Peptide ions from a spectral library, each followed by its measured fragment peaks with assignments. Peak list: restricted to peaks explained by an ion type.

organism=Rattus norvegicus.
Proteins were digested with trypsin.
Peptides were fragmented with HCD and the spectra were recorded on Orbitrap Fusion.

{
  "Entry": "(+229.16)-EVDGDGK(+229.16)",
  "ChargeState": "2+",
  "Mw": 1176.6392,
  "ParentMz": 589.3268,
  "ions": [
  {"mz": 230.17, "relInt": 999, "assignment": "intact tag"},
  {"mz": 359.21, "relInt": 72, "assignment": "b1"},
  {"mz": 376.28, "relInt": 459, "assignment": "y1"},
  {"mz": 430.29, "relInt": 114, "assignment": "a2"},
  {"mz": 433.30, "relInt": 805, "assignment": "y2"},
  {"mz": 458.28, "relInt": 119, "assignment": "b2"},
  {"mz": 530.31, "relInt": 49, "assignment": "y3-H2O"},
  {"mz": 548.32, "relInt": 51, "assignment": "y3"},
  {"mz": 573.31, "relInt": 622, "assignment": "b3"},
  {"mz": 580.32, "relInt": 60, "assignment": "p-H2O^2"},
  {"mz": 605.35, "relInt": 431, "assignment": "y4"},
  {"mz": 630.33, "relInt": 57, "assignment": "b4"},
  {"mz": 720.37, "relInt": 173, "assignment": "y5"},
  {"mz": 745.36, "relInt": 548, "assignment": "b5"},
  {"mz": 802.38, "relInt": 52, "assignment": "b6"}
]
}
How sure: very strong, 98%

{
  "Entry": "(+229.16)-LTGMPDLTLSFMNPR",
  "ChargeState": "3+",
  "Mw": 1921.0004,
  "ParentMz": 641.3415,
  "ions": [
  {"mz": 120.08, "relInt": 218, "assignment": "immonium F"},
  {"mz": 175.12, "relInt": 103, "assignment": "y1"},
  {"mz": 185.09, "relInt": 101, "assignment": "int. PD-CO"},
  {"mz": 187.14, "relInt": 156, "assignment": "int. LT-CO"},
  {"mz": 197.13, "relInt": 34, "assignment": "int. LT-H2O"},
  {"mz": 201.12, "relInt": 32, "assignment": "int. LS"},
  {"mz": 207.11, "relInt": 102, "assignment": "int. SF-CO"},
  {"mz": 213.09, "relInt": 372, "assignment": "int. PD"},
  {"mz": 215.14, "relInt": 64, "assignment": "int. LT"},
  {"mz": 230.17, "relInt": 319, "assignment": "intact tag"},
  {"mz": 235.11, "relInt": 78, "assignment": "int. SF"},
  {"mz": 246.09, "relInt": 36, "assignment": "int. MN"},
  {"mz": 255.15, "relInt": 316, "assignment": "y2-NH3"},
  {"mz": 272.17, "relInt": 236, "assignment": "y2"},
  {"mz": 284.16, "relInt": 27, "assignment": "int. TLS-H2O"},
  {"mz": 302.17, "relInt": 18, "assignment": "int. TLS"},
  {"mz": 315.26, "relInt": 81, "assignment": "a1"},
  {"mz": 326.17, "relInt": 42, "assignment": "int. PDL"},
  {"mz": 343.26, "relInt": 185, "assignment": "b1"},
  {"mz": 366.15, "relInt": 19, "assignment": "int. SFM"},
  {"mz": 369.19, "relInt": 144, "assignment": "y3-NH3"},
  {"mz": 386.22, "relInt": 91, "assignment": "y3"},
  {"mz": 393.16, "relInt": 23, "assignment": "int. FMN"},
  {"mz": 444.30, "relInt": 134, "assignment": "b2"},
  {"mz": 473.33, "relInt": 39, "assignment": "a3"},
  {"mz": 483.31, "relInt": 32, "assignment": "b3-H2O"},
  {"mz": 501.32, "relInt": 563, "assignment": "b3"},
  {"mz": 517.26, "relInt": 265, "assignment": "y4"},
  {"mz": 540.30, "relInt": 22, "assignment": "int. PDLTL"},
  {"mz": 604.37, "relInt": 345, "assignment": "a4"},
  {"mz": 632.37, "relInt": 999, "assignment": "b4"},
  {"mz": 664.32, "relInt": 313, "assignment": "y5"},
  {"mz": 733.35, "relInt": 22, "assignment": "y6-H2O"},
  {"mz": 751.36, "relInt": 767, "assignment": "y6"},
  {"mz": 844.44, "relInt": 872, "assignment": "b6"},
  {"mz": 864.44, "relInt": 261, "assignment": "y7"},
  {"mz": 947.48, "relInt": 20, "assignment": "y8-H2O"},
  {"mz": 957.53, "relInt": 98, "assignment": "b7"},
  {"mz": 965.49, "relInt": 172, "assignment": "y8"},
  {"mz": 1040.56, "relInt": 131, "assignment": "b8-H2O"},
  {"mz": 1058.58, "relInt": 56, "assignment": "b8"},
  {"mz": 1078.58, "relInt": 29, "assignment": "y9"},
  {"mz": 1240.68, "relInt": 24, "assignment": "b10-H2O"}
]
}
How sure: very strong, 99%

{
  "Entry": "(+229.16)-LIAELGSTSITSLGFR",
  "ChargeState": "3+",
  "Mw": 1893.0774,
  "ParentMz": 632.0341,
  "ions": [
  {"mz": 120.08, "relInt": 145, "assignment": "immonium F"},
  {"mz": 145.06, "relInt": 21, "assignment": "int. GS"},
  {"mz": 158.09, "relInt": 51, "assignment": "y1-NH3"},
  {"mz": 171.08, "relInt": 84, "assignment": "int. ST-H2O"},
  {"mz": 171.11, "relInt": 22, "assignment": "int. LG"},
  {"mz": 173.13, "relInt": 90, "assignment": "int. SI-CO"},
  {"mz": 175.12, "relInt": 115, "assignment": "y1"},
  {"mz": 189.09, "relInt": 24, "assignment": "int. ST"},
  {"mz": 201.12, "relInt": 40, "assignment": "int. SI"},
  {"mz": 215.14, "relInt": 31, "assignment": "int. IT"},
  {"mz": 230.17, "relInt": 212, "assignment": "intact tag"},
  {"mz": 240.13, "relInt": 25, "assignment": "int. LGS-H2O"},
  {"mz": 258.15, "relInt": 33, "assignment": "int. LGS"},
  {"mz": 305.16, "relInt": 52, "assignment": "y2-NH3"},
  {"mz": 315.26, "relInt": 70, "assignment": "a1"},
  {"mz": 322.19, "relInt": 18, "assignment": "y2"},
  {"mz": 343.25, "relInt": 191, "assignment": "b1"},
  {"mz": 362.18, "relInt": 59, "assignment": "y3-NH3"},
  {"mz": 379.21, "relInt": 115, "assignment": "y3"},
  {"mz": 428.34, "relInt": 43, "assignment": "a2"},
  {"mz": 456.34, "relInt": 237, "assignment": "b2"},
  {"mz": 475.27, "relInt": 45, "assignment": "y4-NH3"},
  {"mz": 492.29, "relInt": 78, "assignment": "y4"},
  {"mz": 527.38, "relInt": 323, "assignment": "b3"},
  {"mz": 562.30, "relInt": 19, "assignment": "y5-NH3"},
  {"mz": 579.33, "relInt": 181, "assignment": "y5"},
  {"mz": 628.42, "relInt": 107, "assignment": "a4"},
  {"mz": 656.42, "relInt": 999, "assignment": "b4"},
  {"mz": 662.36, "relInt": 31, "assignment": "y6-H2O"},
  {"mz": 680.37, "relInt": 513, "assignment": "y6"},
  {"mz": 741.51, "relInt": 31, "assignment": "a5"},
  {"mz": 769.50, "relInt": 150, "assignment": "b5"},
  {"mz": 793.46, "relInt": 155, "assignment": "y7"},
  {"mz": 826.53, "relInt": 207, "assignment": "b6"},
  {"mz": 862.48, "relInt": 22, "assignment": "y8-H2O"},
  {"mz": 880.49, "relInt": 189, "assignment": "y8"},
  {"mz": 885.56, "relInt": 25, "assignment": "a7"},
  {"mz": 895.55, "relInt": 77, "assignment": "b7-H2O"},
  {"mz": 913.56, "relInt": 64, "assignment": "b7"},
  {"mz": 981.54, "relInt": 54, "assignment": "y9"},
  {"mz": 996.60, "relInt": 18, "assignment": "b8-H2O"},
  {"mz": 1068.57, "relInt": 23, "assignment": "y10"},
  {"mz": 1083.63, "relInt": 56, "assignment": "b9-H2O"},
  {"mz": 1107.58, "relInt": 19, "assignment": "y11-H2O"},
  {"mz": 1125.59, "relInt": 52, "assignment": "y11"}
]
}
How sure: very strong, 99%